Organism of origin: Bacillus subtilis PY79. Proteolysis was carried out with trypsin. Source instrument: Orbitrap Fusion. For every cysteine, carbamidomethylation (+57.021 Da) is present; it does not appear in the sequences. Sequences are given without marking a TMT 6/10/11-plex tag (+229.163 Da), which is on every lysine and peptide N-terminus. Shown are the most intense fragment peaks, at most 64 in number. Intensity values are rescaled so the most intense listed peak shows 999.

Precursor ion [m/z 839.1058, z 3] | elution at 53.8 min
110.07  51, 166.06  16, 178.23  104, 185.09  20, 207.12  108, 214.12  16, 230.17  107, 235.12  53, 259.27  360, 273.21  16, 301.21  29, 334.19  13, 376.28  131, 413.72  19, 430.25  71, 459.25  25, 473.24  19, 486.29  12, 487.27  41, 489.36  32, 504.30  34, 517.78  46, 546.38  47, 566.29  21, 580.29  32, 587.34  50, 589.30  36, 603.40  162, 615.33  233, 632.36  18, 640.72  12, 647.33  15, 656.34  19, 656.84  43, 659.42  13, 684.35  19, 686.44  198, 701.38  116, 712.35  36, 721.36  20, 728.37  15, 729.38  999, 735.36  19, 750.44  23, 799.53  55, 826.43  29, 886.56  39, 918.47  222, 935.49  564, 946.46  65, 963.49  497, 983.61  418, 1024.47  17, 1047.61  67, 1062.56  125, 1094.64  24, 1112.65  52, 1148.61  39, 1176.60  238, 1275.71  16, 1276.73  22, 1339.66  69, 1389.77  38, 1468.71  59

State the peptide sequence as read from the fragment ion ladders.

A precursor at m/z 839.1058 with charge 3+ means a neutral mass of 2514.296 Da.

y ladder from the C-terminus, baseline water + proton = 19.018:
y1 376.28: +357.26 = K(+229.16)
y2 489.36: +113.08 = L/I
y3 546.38: +57.02 = G
y4 603.40: +57.02 = G
y5 750.44: +147.04 = M(+15.99)
y ion 1047.61: +297.17 = a gap, not read here
Taking the last y ion from MH+ leaves 1467.69 = a gap, not read here

Stepping through the b ions from the N-terminus, beginning from a proton (1.007):
b1 301.21: +300.20 = A with the terminal +229.16
b2 430.25: +129.04 = E
b3 487.27: +57.02 = G
b4 615.33: +128.06 = Q
b5 729.38: +114.05 = N
b6 826.43: +97.05 = P
b7 963.49: +137.06 = H
b8 1062.56: +99.07 = V
b9 1176.60: +114.04 = N
b10 1339.66: +163.06 = Y
b11 1468.71: +129.05 = E

Combined: AEGQNPHVNYE[297.17 Da]M[+15.9949]GGLK. These steps give only the mass of each gap. Read L as L or I.

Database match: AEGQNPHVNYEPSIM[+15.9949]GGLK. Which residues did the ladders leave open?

PSI weighs 297.169, for the gap of 297.17.
The peptide's calculated mass is 2514.294 Da.

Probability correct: 0.99
Fragment ions: 110.07 -> H immonium | 185.09 -> internal-PS | 207.12 -> internal-PH-CO | 214.12 -> internal-VN | 230.17 -> intact tag | 235.12 -> internal-PH | 273.21 -> a(1) | 301.21 -> b(1) | 334.19 -> internal-PHV | 376.28 -> y(1) | 430.25 -> b(2) | 473.24 -> b(7)-H2O 2+ | 487.27 -> b(3) | 489.36 -> y(2) | 546.38 -> y(3) | 580.29 -> b(9)-NH3 2+ | 587.34 -> a(4) | 603.40 -> y(4) | 615.33 -> b(4) | 686.44 -> y(5)-CH4SO | 701.38 -> a(5) | 712.35 -> b(5)-NH3 | 729.38 -> b(5) | 750.44 -> y(5) | 799.53 -> y(6)-CH4SO | 826.43 -> b(6) | 886.56 -> y(7)-CH4SO | 935.49 -> a(7) | 946.46 -> b(7)-NH3 | 963.49 -> b(7) | 983.61 -> y(8)-CH4SO | 1047.61 -> y(8) | 1062.56 -> b(8) | 1112.65 -> y(9)-CH4SO | 1148.61 -> a(9) | 1176.60 -> b(9) | 1339.66 -> b(10) | 1389.77 -> y(11)-CH4SO | 1468.71 -> b(11)